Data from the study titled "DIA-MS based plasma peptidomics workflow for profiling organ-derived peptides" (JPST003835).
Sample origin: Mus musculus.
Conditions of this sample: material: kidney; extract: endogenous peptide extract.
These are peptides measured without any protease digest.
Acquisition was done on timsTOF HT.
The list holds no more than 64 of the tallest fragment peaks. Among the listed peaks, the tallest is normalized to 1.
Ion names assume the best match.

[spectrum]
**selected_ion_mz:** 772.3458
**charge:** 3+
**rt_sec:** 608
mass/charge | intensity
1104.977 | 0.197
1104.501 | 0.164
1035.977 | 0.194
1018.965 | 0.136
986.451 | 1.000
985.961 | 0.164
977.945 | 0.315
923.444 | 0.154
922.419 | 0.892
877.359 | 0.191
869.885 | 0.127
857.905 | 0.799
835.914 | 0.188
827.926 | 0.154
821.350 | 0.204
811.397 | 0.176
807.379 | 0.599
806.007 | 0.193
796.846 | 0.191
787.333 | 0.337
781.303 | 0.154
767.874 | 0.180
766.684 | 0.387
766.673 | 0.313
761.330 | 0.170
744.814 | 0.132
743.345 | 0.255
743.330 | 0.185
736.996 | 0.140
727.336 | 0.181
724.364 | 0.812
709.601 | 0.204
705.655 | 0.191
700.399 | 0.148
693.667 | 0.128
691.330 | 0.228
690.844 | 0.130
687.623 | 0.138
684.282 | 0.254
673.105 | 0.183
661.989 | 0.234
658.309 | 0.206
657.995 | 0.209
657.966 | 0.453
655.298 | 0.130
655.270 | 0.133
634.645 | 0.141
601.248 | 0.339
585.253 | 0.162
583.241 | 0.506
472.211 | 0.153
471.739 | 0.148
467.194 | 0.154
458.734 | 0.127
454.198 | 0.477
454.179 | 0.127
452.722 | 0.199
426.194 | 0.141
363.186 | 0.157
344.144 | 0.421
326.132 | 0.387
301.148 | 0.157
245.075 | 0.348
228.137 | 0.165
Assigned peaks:
y7 724.364
y8 +S 811.397
y15++ 807.379
y16++ +T 857.905
y17++ +E 922.419
y18++ +Q 986.451
y18+++ 657.966
y19++ +V 1035.977
b2 +ED 245.075
b3 +V 344.144
b4 +Q 472.211
b5 +E 601.248
y18-NH3++ 977.945
b3-H2O 326.132
b4-H2O 454.198
b5-H2O 583.241
b6-H2O 684.282
b14-H2O++ 787.333
b20-H2O++ 1104.501
b20-NH3++ 1104.977
precursor-NH3+++ 766.673
Top hit: EDVQETDTSQKDQSPASHEIA
Estimated confidence: 90%
Elemental formula: C93H147N27O42; Cleavages seen: 7 of 20; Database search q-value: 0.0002; Stretches of unproven order: E1-D2, D7-Q13, P15-A21